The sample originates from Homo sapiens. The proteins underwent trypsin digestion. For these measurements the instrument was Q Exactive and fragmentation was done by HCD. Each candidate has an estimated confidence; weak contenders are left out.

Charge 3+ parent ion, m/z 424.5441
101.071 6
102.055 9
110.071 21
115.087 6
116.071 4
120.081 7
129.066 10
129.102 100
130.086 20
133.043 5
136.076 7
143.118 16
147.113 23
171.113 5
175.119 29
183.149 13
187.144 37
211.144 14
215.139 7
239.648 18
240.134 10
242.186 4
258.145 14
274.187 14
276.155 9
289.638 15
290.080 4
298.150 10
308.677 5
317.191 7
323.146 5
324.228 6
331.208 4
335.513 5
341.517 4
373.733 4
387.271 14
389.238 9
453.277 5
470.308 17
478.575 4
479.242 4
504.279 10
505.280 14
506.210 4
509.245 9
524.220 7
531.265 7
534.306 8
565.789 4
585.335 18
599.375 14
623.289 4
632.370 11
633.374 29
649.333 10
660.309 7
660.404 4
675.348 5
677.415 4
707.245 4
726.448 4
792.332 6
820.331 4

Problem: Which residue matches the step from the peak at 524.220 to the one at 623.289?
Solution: The residue mass of valine (V) is 99.068, which matches the gap of 99.069.

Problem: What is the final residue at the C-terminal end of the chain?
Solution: It is arginine (R).

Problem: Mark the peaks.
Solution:
* 175.119 = y1
* 274.187 = y2
* 387.271 = y3
* 534.306 = y4
* 649.333 = y5
* 323.146 = b3
* 524.220 = b5
* 623.289 = b6
* 470.308 = y4-CH4SO
* 585.335 = y5-CH4SO
* 506.210 = b5-H2O
* 101.071 = Imm-Q
* 110.071 = Imm-H

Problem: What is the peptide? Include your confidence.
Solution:
  GQHSNVDM[Oxidation]LVR - almost certain

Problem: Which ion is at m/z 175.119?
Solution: The identity of the m/z 175.119 peak is y1: the last residue (R), charge 1+.

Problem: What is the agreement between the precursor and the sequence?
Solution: Expected m/z 424.5435; deviation +1.3 ppm.

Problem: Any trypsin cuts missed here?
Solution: No, none.

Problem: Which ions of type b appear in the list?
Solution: b3, b5 and b6.